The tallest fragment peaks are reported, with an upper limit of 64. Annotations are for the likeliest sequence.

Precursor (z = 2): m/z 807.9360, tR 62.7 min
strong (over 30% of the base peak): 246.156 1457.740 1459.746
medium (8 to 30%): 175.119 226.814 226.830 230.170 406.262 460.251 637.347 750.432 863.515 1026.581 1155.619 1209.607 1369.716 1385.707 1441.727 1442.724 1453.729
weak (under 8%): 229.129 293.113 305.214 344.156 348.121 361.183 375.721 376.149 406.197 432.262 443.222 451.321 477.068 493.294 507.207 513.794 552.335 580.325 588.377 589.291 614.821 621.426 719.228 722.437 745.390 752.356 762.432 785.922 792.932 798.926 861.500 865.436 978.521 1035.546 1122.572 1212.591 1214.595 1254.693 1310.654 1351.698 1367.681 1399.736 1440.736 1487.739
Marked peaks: 175.12 y1, 246.16 y2, 361.18 y3, 460.25 y4, 589.29 y5, 752.36 y6, 865.44 y7, 978.52 y8, 1035.55 y9, 1122.57 y10, 1209.61 y11, 406.26 b1, 493.29 b2, 580.33 b3, 637.35 b4, 750.43 b5, 863.52 b6, 1026.58 b7, 1155.62 b8, 1254.69 b9, 1369.72 b10, 229.13 y2-NH3, 344.16 y3-NH3, 443.22 y4-NH3, 1351.70 b10-H2O, 552.34 a3, 722.44 a5, 798.93 prec-H2O++, 293.11 internal YE, 406.20 internal LYE, 507.21 internal YEVD, 305.21 intact tag
Assignment: (tmtpro)-TSSGILYEVDAR (secure, 99%)
Error: -0.7 ppm
Observed mass: 1613.857 Da

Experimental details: The proteins underwent trypsin digestion. The measurements were made on Orbitrap Fusion Lumos.